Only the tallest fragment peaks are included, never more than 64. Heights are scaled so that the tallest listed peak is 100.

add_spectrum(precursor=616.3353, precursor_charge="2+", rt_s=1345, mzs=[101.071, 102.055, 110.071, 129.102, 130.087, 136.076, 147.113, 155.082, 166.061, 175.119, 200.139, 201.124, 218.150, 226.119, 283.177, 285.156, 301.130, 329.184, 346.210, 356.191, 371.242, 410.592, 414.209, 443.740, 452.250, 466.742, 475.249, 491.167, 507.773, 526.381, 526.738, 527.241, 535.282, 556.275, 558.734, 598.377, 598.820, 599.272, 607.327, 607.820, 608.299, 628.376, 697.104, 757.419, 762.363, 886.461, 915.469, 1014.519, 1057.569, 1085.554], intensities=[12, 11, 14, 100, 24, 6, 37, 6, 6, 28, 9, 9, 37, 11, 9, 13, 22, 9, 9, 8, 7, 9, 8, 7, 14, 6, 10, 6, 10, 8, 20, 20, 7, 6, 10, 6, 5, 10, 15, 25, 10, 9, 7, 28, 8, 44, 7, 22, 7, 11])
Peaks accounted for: 147.11 y1 +K | 218.15 y2 +A | 346.21 y3 +Q | 475.25 y4 +E | 762.36 y7 +SAE | 201.12 b2 +LS | 628.38 b6 | 757.42 b7 +E | 886.46 b8 +E | 443.74 b8²⁺ | 1014.52 b9 +Q | 1085.55 b10 +A | 129.10 y1-H2O | 130.09 y1-NH3 | 200.14 y2-H2O | 329.18 y3-NH3 | 1057.57 a10 | 607.33 precursor-H2O²⁺ | 607.82 precursor-NH3²⁺ | 101.07 immonium Q | 102.06 immonium E
Proposed sequence: LSRLSAEEQAK
Estimated confidence: 0.99
Mods: none | Molecular formula: C51H90N16O19 | Calculated monoisotopic mass: 1230.6568 Da | Share of listed intensity explained: 60% | Bonds covered: 7 of 10 | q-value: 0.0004 | Taxon: Mus musculus | Precursor neutral mass: 1230.656 Da | Order taken from the database: L1-S2, R3-L4, S5-A6

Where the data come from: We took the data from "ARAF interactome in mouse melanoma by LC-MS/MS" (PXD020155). Origin (species): Mus musculus. Experimental condition: strain: NRAS-mutated mouse melanoma cells; material: cultured melanoma cells; medium: HAM F-12 with 10% fetal bovine serum; extract: anti-ARAF immunoprecipitation, on-bead tryptic digest. Proteolysis: trypsin. The spectra come from Q Exactive HF-X, and fragmentation was by HCD.